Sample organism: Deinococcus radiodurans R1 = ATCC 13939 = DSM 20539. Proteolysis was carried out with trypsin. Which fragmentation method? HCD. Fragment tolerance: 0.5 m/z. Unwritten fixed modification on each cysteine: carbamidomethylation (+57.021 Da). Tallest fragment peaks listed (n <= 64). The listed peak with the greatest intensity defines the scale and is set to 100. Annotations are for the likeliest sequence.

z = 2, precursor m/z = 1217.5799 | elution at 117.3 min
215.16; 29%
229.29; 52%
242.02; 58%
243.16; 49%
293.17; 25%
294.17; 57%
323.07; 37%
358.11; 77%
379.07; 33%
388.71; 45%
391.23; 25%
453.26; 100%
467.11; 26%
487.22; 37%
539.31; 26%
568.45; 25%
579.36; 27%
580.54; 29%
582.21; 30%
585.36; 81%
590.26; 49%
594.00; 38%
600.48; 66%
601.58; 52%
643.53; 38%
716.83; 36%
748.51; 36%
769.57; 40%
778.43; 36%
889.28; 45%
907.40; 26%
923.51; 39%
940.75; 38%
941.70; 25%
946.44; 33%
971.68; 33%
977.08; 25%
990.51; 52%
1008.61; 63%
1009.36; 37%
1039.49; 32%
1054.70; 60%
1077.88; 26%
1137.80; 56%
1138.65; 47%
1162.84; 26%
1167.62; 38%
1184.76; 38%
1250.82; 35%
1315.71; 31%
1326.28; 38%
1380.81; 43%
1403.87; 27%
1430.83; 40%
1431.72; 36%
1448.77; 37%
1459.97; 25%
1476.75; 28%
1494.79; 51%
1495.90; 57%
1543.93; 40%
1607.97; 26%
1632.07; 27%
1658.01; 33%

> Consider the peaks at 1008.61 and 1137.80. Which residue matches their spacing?
Here the gap is 129.19, a match for glutamate (E) with its residue mass of 129.04.

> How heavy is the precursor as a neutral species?
The calculation (m/z − 1.00728) × 2 returns 2433.145 Da.

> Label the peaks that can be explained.
294.17 (y2), 778.43 (y6), 907.40 (y7), 1008.61 (y8), 1137.80 (y9), 1250.82 (y10), 1494.79 (y12), 1607.97 (y13), 600.48 (b5), 940.75 (b8), 1184.76 (b10), 1476.75 (y12-H2O), 582.21 (b5-H2O), 923.51 (b8-NH3), 215.16 (a2), 941.70 (b8 isotope), 1138.65 (y9 isotope), 1495.90 (y12 isotope)

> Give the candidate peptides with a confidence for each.
1) ELLDELNLDELETELNEQM[Oxidation]K, 99%

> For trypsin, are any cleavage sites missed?
No missed sites.

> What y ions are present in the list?
y2, y6, y7, y8, y9, y10, y12 and y13.